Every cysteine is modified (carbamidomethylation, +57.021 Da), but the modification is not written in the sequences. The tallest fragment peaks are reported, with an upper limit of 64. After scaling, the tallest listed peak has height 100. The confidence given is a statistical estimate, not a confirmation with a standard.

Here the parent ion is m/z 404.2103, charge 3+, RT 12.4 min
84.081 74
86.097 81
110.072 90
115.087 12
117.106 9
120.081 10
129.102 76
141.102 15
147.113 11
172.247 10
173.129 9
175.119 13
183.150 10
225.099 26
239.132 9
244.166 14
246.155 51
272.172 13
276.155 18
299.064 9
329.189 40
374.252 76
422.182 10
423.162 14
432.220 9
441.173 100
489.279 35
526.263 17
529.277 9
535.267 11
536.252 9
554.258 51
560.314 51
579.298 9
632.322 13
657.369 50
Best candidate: HSTDLPADARK, probability 99%
Modified residues: none
Formula: C50H83N17O18
Monoisotopic mass: 1209.6102 Da
Error: -0.9 ppm
Cleavages seen: 7 of 10
Protein's organism: Dreissena polymorpha
Neutral mass: 1209.609 Da
Assignments:
m/z 84.081: K-NH3 immonium
m/z 86.097: L/I immonium
m/z 110.072: H immonium
m/z 129.102: y1-H2O
m/z 147.113: y1
m/z 225.099: b2
m/z 329.189: y6(2+)
m/z 374.252: y3
m/z 423.162: b4-H2O
m/z 441.173: b4
m/z 489.279: y4
m/z 526.263: a5
m/z 536.252: b5-H2O
m/z 554.258: b5
m/z 560.314: y5
m/z 657.369: y6

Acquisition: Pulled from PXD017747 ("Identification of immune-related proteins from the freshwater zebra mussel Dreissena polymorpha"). Organism(s): Dreissena polymorpha. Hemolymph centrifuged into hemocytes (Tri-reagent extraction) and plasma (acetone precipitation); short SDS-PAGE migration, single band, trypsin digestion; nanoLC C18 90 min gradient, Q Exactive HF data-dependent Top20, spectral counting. Proteolytic enzyme: trypsin. Mass spectrometer: Q Exactive HF.